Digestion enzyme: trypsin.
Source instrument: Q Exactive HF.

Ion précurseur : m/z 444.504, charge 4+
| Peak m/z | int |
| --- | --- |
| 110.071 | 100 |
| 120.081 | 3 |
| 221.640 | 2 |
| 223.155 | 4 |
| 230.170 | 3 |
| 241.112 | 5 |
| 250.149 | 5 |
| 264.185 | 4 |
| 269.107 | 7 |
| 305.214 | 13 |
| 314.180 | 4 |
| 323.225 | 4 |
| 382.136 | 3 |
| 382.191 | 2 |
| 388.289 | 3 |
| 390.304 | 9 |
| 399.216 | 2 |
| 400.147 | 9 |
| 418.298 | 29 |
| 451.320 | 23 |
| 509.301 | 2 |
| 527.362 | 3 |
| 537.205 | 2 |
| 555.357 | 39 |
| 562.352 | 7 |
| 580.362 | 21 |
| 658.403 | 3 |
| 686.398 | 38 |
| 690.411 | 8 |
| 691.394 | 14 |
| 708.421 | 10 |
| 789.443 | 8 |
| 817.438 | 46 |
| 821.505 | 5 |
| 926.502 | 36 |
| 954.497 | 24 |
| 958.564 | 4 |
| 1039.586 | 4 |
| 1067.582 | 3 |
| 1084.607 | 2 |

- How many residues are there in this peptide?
  Length: 9 residues.

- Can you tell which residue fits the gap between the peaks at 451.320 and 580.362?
  The two peaks differ by 129.042; this matches glutamate (E), residue mass 129.043.

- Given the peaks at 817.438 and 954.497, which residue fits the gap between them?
  The difference is 137.059, which corresponds to histidine (H), residue mass 137.059.

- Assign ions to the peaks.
  451.320 is y1 +K[TMTpro] | 580.362 is y2 +E | 708.421 is y3 +Q | 821.505 is y4 +I | 958.564 is y5 +H | 418.298 is b1 +[TMTpro]-L | 555.357 is b2 +H | 686.398 is b3 +M | 817.438 is b4 +M | 954.497 is b5 +H | 1067.582 is b6 +I | 399.216 is b7+++ +Q | 562.352 is y2-H2O | 690.411 is y3-H2O | 691.394 is y3-NH3 | 390.304 is a1 | 527.362 is a2 | 658.403 is a3 | 789.443 is a4 | 926.502 is a5 | 1039.586 is a6 | 241.112 is int(HM-CO) | 269.107 is int(HM) | 382.191 is int(MHI) | 400.147 is int(HMM) | 537.205 is int(HMMH) | 110.071 is imm. H | 305.214 is whole tag

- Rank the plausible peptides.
  #1 [TMTpro]-LHMMHIQEK[TMTpro] | 99%